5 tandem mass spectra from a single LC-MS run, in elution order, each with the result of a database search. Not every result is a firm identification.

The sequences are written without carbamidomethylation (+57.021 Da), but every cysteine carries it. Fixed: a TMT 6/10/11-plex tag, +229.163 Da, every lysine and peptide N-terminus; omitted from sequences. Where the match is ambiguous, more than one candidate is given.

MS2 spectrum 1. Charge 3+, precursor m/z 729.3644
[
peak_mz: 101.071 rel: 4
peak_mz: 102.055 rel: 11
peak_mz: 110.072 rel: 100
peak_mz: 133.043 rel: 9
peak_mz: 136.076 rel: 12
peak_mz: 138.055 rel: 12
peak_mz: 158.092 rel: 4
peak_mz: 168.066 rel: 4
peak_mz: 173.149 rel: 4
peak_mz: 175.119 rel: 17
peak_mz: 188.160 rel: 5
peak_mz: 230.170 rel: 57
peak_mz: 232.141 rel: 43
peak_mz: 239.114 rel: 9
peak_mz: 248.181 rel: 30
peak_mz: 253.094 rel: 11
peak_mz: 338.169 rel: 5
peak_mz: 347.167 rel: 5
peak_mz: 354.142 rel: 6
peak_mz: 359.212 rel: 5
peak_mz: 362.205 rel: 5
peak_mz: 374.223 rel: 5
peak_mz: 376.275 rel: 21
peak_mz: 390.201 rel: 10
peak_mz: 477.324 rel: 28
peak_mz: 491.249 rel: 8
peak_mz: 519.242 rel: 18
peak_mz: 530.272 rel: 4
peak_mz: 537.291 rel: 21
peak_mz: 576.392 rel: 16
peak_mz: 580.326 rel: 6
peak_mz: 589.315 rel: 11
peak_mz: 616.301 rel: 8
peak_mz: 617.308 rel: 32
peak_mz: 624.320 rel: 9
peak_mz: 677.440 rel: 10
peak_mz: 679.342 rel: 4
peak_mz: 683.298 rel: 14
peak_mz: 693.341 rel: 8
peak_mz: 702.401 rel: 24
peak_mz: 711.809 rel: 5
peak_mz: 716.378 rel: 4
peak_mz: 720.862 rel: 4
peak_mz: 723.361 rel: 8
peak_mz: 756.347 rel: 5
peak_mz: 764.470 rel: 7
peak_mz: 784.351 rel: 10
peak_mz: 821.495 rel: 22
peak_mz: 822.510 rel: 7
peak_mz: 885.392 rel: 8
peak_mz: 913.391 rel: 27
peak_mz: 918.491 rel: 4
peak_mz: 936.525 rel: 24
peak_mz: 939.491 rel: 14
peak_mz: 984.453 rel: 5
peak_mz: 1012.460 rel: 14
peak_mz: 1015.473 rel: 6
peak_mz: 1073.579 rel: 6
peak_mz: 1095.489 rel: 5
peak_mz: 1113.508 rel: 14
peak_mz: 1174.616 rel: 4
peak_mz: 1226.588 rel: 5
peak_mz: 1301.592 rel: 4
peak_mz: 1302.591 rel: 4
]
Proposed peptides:
1. GSYSCEVTHDGSTVTK: 75%
2. something else: 25%
Peaks accounted for: 102.055 is imm E | 110.072 is imm H | 133.043 is imm C(cam) | 136.076 is imm Y | 230.170 is whole tag | 239.114 is TH internal | 253.094 is HD internal | 354.142 is THD internal | 374.223 is b2 | 376.275 is y1 | 477.324 is y2 | 537.291 is b3 | 576.392 is y3 | 624.320 is b4 | 677.440 is y4 | 683.298 is b10++ | 711.809 is b11++ | 723.361 is precursor-H2O+++ | 764.470 is y5 | 784.351 is b5 | 821.495 is y6 | 885.392 is a6 | 913.391 is b6 | 936.525 is y7 | 1012.460 is b7 | 1073.579 is y8 | 1095.489 is b8-H2O | 1113.508 is b8 | 1174.616 is y9

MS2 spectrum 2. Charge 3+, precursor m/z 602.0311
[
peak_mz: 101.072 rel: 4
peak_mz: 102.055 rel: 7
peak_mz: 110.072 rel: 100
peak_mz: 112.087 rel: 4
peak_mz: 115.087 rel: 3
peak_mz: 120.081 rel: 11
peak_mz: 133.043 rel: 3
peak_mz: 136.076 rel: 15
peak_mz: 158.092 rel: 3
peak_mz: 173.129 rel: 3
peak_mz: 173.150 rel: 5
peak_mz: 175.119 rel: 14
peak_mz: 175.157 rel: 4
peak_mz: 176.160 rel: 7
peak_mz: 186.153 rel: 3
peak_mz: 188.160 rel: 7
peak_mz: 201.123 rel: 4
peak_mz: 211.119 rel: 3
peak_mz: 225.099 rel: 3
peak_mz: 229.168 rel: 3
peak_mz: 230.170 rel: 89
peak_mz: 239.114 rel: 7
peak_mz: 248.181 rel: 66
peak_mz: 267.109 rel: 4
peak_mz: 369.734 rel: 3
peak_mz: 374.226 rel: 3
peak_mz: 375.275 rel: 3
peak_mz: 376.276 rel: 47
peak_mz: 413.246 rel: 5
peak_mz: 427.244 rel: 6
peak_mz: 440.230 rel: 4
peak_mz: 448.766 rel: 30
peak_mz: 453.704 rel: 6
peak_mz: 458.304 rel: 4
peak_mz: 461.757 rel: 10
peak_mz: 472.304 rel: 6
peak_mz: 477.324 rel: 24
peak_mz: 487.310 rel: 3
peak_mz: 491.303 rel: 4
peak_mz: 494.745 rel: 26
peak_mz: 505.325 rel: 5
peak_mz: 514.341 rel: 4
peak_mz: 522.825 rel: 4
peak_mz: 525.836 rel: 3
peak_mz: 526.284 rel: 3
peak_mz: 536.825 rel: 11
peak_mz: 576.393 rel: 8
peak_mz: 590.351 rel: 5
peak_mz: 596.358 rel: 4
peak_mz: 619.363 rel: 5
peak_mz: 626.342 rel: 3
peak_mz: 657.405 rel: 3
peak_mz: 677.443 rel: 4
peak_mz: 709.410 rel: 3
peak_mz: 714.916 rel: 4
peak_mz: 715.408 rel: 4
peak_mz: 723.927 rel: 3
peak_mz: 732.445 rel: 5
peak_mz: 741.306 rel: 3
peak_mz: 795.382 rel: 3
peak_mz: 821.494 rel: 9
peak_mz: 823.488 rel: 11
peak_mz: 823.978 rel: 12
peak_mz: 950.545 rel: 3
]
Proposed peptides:
1. QKVQ(deam)ELQDK: 55%
2. Q(deam)KVQELQDK: 20%
3. something else: 25%
The doubt is over which residue is modified.
Peaks accounted for, assuming the first: 101.072 is imm Q | 102.055 is imm E | 230.170 is whole tag | 376.276 is y1 | 472.304 is b4++ | 491.303 is y2 | 536.825 is b5++ | 596.358 is precursor-NH3+++ | 619.363 is y3 | 657.405 is b7++ | 714.916 is b8++ | 723.927 is y8++ | 732.445 is y4

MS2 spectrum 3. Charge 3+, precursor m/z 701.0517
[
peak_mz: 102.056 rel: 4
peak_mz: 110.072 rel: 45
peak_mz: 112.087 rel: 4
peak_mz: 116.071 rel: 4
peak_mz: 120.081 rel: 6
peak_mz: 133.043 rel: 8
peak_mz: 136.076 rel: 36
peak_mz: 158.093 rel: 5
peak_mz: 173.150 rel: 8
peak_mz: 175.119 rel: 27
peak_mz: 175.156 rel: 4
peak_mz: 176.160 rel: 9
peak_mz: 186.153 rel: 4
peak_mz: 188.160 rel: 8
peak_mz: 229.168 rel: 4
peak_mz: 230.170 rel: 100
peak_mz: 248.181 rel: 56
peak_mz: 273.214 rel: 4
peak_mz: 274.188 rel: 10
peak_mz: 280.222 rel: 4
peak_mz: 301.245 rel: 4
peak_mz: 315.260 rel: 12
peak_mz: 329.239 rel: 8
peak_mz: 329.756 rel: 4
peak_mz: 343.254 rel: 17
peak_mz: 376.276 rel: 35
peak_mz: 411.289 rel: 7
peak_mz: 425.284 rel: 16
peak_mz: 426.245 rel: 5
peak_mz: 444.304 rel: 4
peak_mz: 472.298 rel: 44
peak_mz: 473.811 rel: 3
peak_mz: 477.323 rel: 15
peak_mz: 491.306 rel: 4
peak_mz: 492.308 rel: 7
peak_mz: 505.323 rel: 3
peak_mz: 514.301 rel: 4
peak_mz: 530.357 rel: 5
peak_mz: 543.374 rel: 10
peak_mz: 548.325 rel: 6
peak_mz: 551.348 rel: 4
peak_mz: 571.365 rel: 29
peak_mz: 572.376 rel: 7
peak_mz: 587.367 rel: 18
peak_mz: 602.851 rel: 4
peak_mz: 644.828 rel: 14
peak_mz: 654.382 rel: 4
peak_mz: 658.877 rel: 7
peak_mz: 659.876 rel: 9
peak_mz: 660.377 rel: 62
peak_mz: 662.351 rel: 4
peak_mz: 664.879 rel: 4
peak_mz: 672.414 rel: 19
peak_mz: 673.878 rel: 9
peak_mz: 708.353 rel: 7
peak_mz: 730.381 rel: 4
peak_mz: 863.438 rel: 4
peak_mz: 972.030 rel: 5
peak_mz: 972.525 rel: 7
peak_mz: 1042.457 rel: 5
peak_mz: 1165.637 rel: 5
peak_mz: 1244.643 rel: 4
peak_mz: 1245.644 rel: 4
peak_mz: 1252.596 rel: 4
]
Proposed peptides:
1. KVYPLSSCCGDK: 85%
2. something else: 15%
Peaks accounted for: 133.043 is imm C(cam) | 136.076 is imm Y | 230.170 is whole tag | 376.276 is y1 | 425.284 is b3++ | 473.811 is b4++ | 491.306 is y2 | 530.357 is b5++ | 548.325 is y3 | 708.353 is y4 | 863.438 is b11++ | 1042.457 is y7 | 1252.596 is y9

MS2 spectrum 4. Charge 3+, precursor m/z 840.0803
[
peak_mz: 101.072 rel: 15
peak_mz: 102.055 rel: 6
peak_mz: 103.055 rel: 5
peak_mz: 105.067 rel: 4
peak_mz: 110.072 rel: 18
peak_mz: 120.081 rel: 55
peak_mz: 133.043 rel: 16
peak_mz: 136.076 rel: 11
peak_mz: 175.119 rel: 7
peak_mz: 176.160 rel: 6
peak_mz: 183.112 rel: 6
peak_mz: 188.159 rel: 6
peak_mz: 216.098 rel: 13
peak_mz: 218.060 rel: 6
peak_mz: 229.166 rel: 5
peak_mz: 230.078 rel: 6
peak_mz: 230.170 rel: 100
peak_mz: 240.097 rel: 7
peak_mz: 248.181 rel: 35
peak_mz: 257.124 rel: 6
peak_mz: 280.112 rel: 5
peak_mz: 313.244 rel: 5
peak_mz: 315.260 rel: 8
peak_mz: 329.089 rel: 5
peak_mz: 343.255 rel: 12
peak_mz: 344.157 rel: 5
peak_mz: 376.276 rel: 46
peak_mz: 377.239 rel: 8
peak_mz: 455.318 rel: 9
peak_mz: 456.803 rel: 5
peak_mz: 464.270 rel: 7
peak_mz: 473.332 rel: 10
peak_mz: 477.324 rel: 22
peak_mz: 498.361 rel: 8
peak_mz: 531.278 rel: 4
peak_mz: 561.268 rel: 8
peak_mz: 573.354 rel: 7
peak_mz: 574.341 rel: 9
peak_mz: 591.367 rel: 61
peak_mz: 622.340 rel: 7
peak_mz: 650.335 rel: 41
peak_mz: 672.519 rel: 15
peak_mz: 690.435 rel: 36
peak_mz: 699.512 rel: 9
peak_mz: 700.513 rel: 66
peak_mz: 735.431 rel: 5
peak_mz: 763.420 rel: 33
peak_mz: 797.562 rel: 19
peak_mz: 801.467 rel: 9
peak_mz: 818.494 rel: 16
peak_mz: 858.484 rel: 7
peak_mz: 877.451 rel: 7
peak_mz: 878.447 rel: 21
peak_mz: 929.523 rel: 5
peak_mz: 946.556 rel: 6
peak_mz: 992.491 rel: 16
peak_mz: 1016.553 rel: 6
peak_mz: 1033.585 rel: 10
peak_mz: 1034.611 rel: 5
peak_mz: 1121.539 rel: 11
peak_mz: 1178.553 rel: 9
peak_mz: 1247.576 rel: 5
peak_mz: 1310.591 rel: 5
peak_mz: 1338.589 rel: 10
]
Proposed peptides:
1. FSGELN(deam)NEGCFSQQVNTK: 90%
2. FSGELNN(deam)EGCFSQQVNTK: 5%
The doubt is over which residue is modified.
Peaks accounted for, assuming the first: 101.072 is imm Q | 102.055 is imm E | 120.081 is imm F | 133.043 is imm C(cam) | 216.098 is SQ internal | 218.060 is GC internal | 230.078 is N(deam)N internal | 230.170 is whole tag | 257.124 is QQ internal | 344.157 is SQQ internal | 376.276 is y1 | 377.239 is b1 | 464.270 is b2 | 477.324 is y2 | 573.354 is y3-H2O | 574.341 is y3-NH3 | 591.367 is y3 | 622.340 is a4 | 650.335 is b4 | 690.435 is y4 | 763.420 is b5 | 801.467 is y5-NH3 | 818.494 is y5 | 878.447 is b6 | 929.523 is y6-NH3 | 946.556 is y6 | 992.491 is b7 | 1016.553 is y7-NH3 | 1033.585 is y7 | 1121.539 is b8 | 1178.553 is b9 | 1310.591 is a10 | 1338.589 is b10

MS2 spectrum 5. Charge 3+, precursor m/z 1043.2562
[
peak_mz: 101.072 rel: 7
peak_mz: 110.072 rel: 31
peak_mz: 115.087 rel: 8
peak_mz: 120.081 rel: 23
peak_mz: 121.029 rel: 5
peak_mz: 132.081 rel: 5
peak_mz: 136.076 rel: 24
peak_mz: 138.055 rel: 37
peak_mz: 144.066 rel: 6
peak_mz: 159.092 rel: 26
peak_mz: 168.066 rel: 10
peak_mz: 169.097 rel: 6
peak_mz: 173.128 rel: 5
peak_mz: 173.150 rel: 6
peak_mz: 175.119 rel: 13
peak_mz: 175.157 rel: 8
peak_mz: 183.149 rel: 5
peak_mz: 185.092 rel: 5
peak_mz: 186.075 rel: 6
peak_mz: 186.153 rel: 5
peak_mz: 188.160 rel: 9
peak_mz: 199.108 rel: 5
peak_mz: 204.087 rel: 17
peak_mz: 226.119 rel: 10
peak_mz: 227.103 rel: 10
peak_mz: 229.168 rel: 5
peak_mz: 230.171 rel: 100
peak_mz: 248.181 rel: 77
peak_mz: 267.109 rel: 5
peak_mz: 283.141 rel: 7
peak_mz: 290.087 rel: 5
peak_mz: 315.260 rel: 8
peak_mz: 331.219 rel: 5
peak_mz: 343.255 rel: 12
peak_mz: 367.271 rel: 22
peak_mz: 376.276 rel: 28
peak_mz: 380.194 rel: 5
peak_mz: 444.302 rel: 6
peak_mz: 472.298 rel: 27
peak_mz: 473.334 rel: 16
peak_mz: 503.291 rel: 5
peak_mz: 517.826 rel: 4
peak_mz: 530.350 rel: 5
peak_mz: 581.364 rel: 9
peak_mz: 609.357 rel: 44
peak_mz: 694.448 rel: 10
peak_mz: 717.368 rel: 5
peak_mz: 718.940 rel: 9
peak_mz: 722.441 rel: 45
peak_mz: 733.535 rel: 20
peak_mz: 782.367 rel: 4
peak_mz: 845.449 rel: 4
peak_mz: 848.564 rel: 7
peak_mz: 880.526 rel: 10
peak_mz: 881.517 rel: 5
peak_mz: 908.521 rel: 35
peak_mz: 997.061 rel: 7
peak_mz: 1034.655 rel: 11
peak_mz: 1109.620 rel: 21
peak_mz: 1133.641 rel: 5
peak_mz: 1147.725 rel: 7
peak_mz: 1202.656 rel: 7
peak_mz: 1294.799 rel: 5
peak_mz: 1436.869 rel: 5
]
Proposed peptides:
1. IEHLWPQGPSTVDAAFLWDKK isolated at M+2: 99%
Peaks accounted for: 101.072 is imm Q | 110.072 is imm H | 120.081 is imm F | 159.092 is imm W | 185.092 is PS internal | 226.119 is PQ internal | 230.171 is whole tag | 267.109 is EH internal | 283.141 is PQG internal | 315.260 is a1 | 343.255 is b1 | 367.271 is y2++ | 376.276 is y1 | 380.194 is EHL internal | 444.302 is a2 | 472.298 is b2 | 503.291 is b6++ | 517.826 is y4++ | 581.364 is a3 | 609.357 is b3 | 694.448 is a4 | 718.940 is y8++ | 722.441 is b4 | 733.535 is y2 | 845.449 is b13++ | 848.564 is y3 | 880.526 is a5 | 908.521 is b5 | 997.061 is y14++ | 1109.620 is y16++ | 1133.641 is b7 | 1147.725 is y5 | 1202.656 is y17++ | 1294.799 is y6 | 1436.869 is y8

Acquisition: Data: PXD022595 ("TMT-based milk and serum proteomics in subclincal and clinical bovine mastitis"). Material from Bos taurus was analysed. BCA protein assay; 35 µg protein reduced (DTT), alkylated (IAA), acetone-precipitated, trypsin-digested; TMT sixplex labelling with pooled internal standard; DDA LC-MS/MS on Q Exactive. Recorded for this sample: material: serum. The digesting enzyme was trypsin. Acquisition instrument: Q Exactive.